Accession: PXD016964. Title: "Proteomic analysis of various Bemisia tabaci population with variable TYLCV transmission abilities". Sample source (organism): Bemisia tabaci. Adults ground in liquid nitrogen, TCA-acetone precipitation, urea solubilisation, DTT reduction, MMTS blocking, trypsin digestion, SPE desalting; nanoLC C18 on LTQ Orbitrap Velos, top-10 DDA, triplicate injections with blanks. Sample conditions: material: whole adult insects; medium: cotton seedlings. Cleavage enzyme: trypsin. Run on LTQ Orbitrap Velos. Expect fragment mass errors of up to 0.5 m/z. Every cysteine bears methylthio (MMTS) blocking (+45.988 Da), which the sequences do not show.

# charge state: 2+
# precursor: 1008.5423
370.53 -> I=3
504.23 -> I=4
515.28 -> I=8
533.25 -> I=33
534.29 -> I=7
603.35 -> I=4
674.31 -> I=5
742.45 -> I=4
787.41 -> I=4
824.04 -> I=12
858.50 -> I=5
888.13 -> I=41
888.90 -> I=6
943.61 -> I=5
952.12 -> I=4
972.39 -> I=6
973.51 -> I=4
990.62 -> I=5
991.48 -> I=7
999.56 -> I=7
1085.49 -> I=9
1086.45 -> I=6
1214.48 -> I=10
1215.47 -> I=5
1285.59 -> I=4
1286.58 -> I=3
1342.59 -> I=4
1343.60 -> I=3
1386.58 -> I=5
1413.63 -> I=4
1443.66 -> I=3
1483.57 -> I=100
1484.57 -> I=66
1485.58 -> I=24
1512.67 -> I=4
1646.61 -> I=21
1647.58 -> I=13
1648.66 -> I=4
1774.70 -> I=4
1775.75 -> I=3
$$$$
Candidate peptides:
  IQKYPTAELNALAVEAER (99%)
Modified residues: none | Formula: C89H146N24O29 | Share of listed intensity explained: 88% | Cleavages seen: 14 of 17 | Organism: Bemisia tabaci | Stretches of unproven order: E15-R18
What each peak is: [(504.23, "y4+"), (515.28, "b4-H2O+"), (533.25, "b4+"), (534.29, "b4+ M+1"), (603.35, "y5+"), (674.31, "y6+"), (742.45, "y14++"), (787.41, "y7+"), (824.04, "y15++"), (858.50, "y8+"), (888.13, "y16++"), (952.12, "y17++"), (972.39, "y9+"), (973.51, "y9+ M+1"), (999.56, "prec-H2O++"), (1085.49, "y10+"), (1086.45, "y10+ M+1"), (1214.48, "y11+"), (1215.47, "y11+ M+1"), (1285.59, "y12+"), (1286.58, "y12+ M+1"), (1342.59, "b12+"), (1343.60, "b12+ M+1"), (1386.58, "y13+"), (1413.63, "b13+"), (1483.57, "y14+"), (1484.57, "y14+ M+1"), (1512.67, "b14+"), (1646.61, "y15+"), (1647.58, "y15+ M+1"), (1774.70, "y16+"), (1775.75, "y16+ M+1")]